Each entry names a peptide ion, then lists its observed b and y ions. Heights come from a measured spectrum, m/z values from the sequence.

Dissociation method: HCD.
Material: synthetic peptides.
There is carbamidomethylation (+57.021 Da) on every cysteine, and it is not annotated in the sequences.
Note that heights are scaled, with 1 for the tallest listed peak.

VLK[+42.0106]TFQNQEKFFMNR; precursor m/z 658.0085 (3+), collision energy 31
175.119 ... 0.26 <y1>
213.160 ... 0.14 <b2>
383.265 ... 0.23 <b3>
420.202 ... 0.10 <y3>
567.271 ... 0.31 <y4>
607.293 ... 0.10 <y9^2>
671.322 ... 0.12 <y10^2>
714.339 ... 0.37 <y5>
744.856 ... 0.48 <y11^2>
795.380 ... 1.00 <y12^2>
842.434 ... 0.21 <y6>
880.433 ... 0.79 <y13^2>
936.975 ... 0.11 <y14^2>
971.477 ... 0.14 <y7>
1099.535 ... 0.13 <y8>
1213.578 ... 0.14 <y9>

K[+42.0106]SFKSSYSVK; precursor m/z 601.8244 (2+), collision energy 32
147.113 ... 1.00 <y1>
246.181 ... 0.32 <y2>
258.145 ... 0.45 <b2>
333.213 ... 0.23 <y3>
399.721 ... 0.05 <y7^2>
405.213 ... 0.31 <b3>
435.721 ... 0.03 <b7^2>
473.256 ... 0.10 <y8^2>
479.237 ... 0.11 <b8^2>
496.277 ... 0.10 <y4>
516.772 ... 0.26 <y9^2>
528.772 ... 0.01 <b9^2>
533.308 ... 0.09 <b4>
583.309 ... 0.17 <y5>
620.340 ... 0.11 <b5>
670.341 ... 0.71 <y6>
707.372 ... 0.12 <b6>
798.436 ... 0.43 <y7>
870.436 ... 0.16 <b7>
945.504 ... 0.66 <y8>
957.468 ... 0.46 <b8>
1032.536 ... 0.52 <y9>
1056.536 ... 0.25 <b9>

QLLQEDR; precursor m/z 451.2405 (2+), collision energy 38
175.119 ... 0.65 <y1>
242.150 ... 0.18 <b2>
290.146 ... 0.45 <y2>
355.234 ... 0.05 <b3>
419.188 ... 0.36 <y3>
547.247 ... 0.68 <y4>
660.331 ... 1.00 <y5>
727.362 ... 0.02 <b6>
773.415 ... 0.15 <y6>

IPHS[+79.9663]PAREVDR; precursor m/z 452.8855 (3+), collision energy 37
175.119 ... 0.87 <y1>
195.111 ... 0.02 <y3^2>
211.144 ... 0.07 <b2>
290.146 ... 0.05 <y2>
337.683 ... 0.03 <y5^2>
373.201 ... 0.06 <y6^2>
389.214 ... 0.10 <y3>
421.728 ... 1.00 <y7^2>
505.227 ... 0.08 <y8^2>
518.257 ... 0.17 <y4>

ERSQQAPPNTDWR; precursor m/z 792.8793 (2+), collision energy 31
361.198 ... 1.00 <y2>
700.337 ... 0.09 <b6>
728.358 ... 0.14 <y12^2>
885.421 ... 0.14 <y7>
1224.560 ... 0.73 <b11>